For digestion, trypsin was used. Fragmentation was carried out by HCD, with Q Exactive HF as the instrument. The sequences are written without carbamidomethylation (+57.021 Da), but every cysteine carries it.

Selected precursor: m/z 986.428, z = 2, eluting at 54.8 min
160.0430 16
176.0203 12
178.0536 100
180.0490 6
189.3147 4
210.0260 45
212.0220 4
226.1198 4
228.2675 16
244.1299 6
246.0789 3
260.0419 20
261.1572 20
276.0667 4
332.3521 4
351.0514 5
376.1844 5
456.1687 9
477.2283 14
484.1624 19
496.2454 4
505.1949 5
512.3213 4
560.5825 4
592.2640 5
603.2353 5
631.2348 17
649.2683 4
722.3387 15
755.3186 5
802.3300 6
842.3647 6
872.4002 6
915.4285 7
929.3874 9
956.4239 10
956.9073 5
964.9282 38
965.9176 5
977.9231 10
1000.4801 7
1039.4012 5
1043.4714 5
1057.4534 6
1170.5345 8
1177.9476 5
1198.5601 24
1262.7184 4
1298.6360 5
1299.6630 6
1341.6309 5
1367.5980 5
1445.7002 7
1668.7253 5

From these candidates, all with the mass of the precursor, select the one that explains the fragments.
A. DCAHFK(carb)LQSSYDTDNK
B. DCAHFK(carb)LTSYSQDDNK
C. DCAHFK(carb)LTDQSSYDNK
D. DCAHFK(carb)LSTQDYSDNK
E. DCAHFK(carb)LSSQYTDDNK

Candidate A, DCAHFK(carb)LQSSYDTDNK. Matched b and y ions per candidate: 16 for A, 10 for B, 10 for C, 11 for D and 12 for E.

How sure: 90%
Ion assignments:
y2-NH3	244.13
y2	261.16
b2	276.07
y3	376.18
a4	456.17
y4	477.23
b4	484.16
y5	592.26
a5	603.24
b5	631.23
y6	755.32
b6	802.33
y7	842.36
b7	915.43
y8	929.39
p-NH3^2	977.92
b8	1043.47
y9	1057.45
y10	1170.53
y11	1341.63